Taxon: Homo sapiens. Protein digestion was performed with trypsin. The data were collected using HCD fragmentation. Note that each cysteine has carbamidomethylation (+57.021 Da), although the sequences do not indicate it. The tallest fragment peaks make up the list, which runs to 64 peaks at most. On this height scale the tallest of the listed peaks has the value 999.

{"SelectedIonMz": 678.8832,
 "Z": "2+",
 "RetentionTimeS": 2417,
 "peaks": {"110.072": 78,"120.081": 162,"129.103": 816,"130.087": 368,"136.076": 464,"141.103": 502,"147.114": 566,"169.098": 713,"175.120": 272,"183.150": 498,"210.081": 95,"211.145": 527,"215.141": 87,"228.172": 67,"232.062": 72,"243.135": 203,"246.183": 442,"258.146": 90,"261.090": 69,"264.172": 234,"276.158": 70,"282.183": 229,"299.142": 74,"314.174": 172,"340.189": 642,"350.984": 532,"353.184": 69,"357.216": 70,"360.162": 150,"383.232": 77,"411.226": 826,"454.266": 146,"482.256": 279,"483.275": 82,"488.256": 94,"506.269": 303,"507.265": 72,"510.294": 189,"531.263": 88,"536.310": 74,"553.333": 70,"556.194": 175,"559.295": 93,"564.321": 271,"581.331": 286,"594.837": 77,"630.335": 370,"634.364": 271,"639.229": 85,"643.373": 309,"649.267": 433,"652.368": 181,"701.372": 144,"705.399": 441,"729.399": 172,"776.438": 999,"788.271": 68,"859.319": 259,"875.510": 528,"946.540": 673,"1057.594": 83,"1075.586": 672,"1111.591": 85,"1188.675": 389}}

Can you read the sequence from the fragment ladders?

Given a precursor m/z of 678.8832 and a charge of 2+, the neutral mass equals 1355.752 Da.

From a start of water plus a proton (19.018), the y ions read from the C-terminal end:
y1 147.114: +128.096 = K
y2 246.183: +99.069 = V
y4 506.269: +260.086 = a gap that may be E + M (this step gives no order)
y5 634.364: +128.095 = K
y6 705.399: +71.035 = A
y7 776.438: +71.039 = A
y8 875.510: +99.072 = V
y9 946.540: +71.030 = A
y10 1075.586: +129.046 = E
y11 1188.675: +113.089 = L/I
Subtracting the last y ion from MH+: 168.08 = a gap that may be A + P (this step gives no order)

b series, read from the N-terminus, starting from a proton (1.007):
b2 169.098: +168.091 = a gap that may be A + P (this step gives no order)
b3 282.183: +113.085 = L/I
b4 411.226: +129.043 = E
b5 482.256: +71.030 = A
b6 581.331: +99.075 = V
b7 652.368: +71.037 = A
b? 1111.591: +459.223 = residues left unassigned
End of the b ladder to MH+ - H2O: 227.16 = a gap that may be A + R, or K + V (this step gives no order)

These singly charged ions give only part of the sequence: (168.091 Da)LEAVAAK(260.086 Da)VK. Mass does not tell L from I, so L stands for either.

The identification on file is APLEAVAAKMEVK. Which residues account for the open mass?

168.091 Da is AP, whose residues add up to 168.090.
260.086 Da is ME, whose residues add up to 260.083.
The whole peptide comes to 1355.748 Da, against 1355.752 measured.

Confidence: secure
Annotation:
147.114 y1
246.183 y2
506.269 y4
634.364 y5
705.399 y6
776.438 y7
875.510 y8
946.540 y9
1075.586 y10
1188.675 y11
594.837 y11^2
643.373 y12^2
169.098 b2
282.183 b3
411.226 b4
482.256 b5
581.331 b6
652.368 b7
1111.591 b11
129.103 y1-18
130.087 y1-17
228.172 y2-18
357.216 y3-18
488.256 y4-18
264.172 b3-18
141.103 a2
383.232 a4
454.266 a5
553.333 a6
183.150 PL-28 internal
211.145 PL internal
215.141 LE-28 internal
243.135 LE internal
261.090 ME internal
314.174 LEA internal
340.189 PLE internal
360.162 MEV internal
510.294 PLEAV internal